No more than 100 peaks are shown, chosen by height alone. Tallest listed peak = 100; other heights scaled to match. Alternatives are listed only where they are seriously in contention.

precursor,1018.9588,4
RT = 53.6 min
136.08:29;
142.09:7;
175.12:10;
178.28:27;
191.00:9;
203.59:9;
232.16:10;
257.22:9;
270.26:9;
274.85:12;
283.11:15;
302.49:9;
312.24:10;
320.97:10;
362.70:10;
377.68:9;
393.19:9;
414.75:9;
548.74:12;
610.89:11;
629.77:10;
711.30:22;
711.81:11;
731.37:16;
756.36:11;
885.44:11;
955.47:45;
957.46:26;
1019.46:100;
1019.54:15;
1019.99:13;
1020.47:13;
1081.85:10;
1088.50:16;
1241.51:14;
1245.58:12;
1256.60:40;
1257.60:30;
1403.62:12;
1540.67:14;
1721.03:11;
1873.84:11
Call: M[Oxidation]YGEKQENVYYYITTLNENYHM[Oxidation]PAMPEGAEEGIR - 90%
PTMs: oxidation on M1 and oxidation on M22 | Molecular formula: C178H262N44O60S3 | Precursor error: +2.4 ppm | Matched intensity: 38% | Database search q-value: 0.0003 | Protein match: Pyruvate dehydrogenase E1 component (aceE, P0AFG9) | Residues: 678-711 | Protein's organism: Escherichia coli | Measured neutral mass: 4071.806 Da
Interpreted peaks:
y1	175.12
y7	731.37
y9	957.46
y10	1088.50
y12	1256.60
y13	1403.62
y14	1540.67
b10^2+	629.77
b11^2+	711.30
b10-17	1241.51
a2	283.11
imm(Y)	136.08
b11^2+ isotope	711.81
y12 isotope	1257.60

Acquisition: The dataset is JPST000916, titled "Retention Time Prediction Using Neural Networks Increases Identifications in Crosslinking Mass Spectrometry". The sample material stems from Escherichia coli. Sample details: material: Fanconi anaemia monoubiquitin ligase complex; extract: SCX fractionation; fraction: SCX 25 to 28. Protein digestion was performed with trypsin. The data come from Q Exactive.